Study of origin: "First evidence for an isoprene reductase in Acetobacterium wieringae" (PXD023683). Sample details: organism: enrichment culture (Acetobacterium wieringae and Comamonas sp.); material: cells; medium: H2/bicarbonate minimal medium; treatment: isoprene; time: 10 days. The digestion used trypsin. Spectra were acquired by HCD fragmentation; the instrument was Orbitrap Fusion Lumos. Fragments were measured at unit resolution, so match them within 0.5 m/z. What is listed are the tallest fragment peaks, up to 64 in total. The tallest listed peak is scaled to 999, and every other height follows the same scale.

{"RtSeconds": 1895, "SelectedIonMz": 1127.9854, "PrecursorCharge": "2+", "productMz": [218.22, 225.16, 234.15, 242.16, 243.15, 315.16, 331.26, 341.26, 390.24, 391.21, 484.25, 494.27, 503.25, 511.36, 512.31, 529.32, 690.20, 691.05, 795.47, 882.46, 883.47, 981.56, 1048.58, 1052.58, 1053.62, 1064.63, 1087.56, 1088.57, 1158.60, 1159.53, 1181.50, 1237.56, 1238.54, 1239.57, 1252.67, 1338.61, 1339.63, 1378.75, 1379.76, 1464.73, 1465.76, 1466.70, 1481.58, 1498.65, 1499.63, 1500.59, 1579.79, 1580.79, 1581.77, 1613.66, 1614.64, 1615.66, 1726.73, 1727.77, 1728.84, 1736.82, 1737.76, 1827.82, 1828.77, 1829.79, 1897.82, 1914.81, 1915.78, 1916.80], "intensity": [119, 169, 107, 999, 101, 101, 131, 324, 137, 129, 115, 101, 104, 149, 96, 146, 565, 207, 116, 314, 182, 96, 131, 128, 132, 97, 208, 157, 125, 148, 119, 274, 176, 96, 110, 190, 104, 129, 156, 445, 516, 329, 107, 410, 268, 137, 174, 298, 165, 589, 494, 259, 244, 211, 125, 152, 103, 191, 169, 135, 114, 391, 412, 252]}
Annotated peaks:
ion	m/z
y7	795.47
y8 +S	882.46
y9 +V	981.56
y10 +A	1052.58
y11 +E	1181.50
y12 +A	1252.67
y14 +PD	1464.73
y15 +D	1579.79
b4-NH3	503.25
y8 13C	883.47
Interpretation: N(deam)FQEGVDPDAEAVSGETMTEK
Chance of being right: 0.65
Not ruled out: NFQ(deam)EGVDPDAEAVSGETMTEK (confidence 0.25); something else (confidence 0.10)
Neutral mass: 2253.956 Da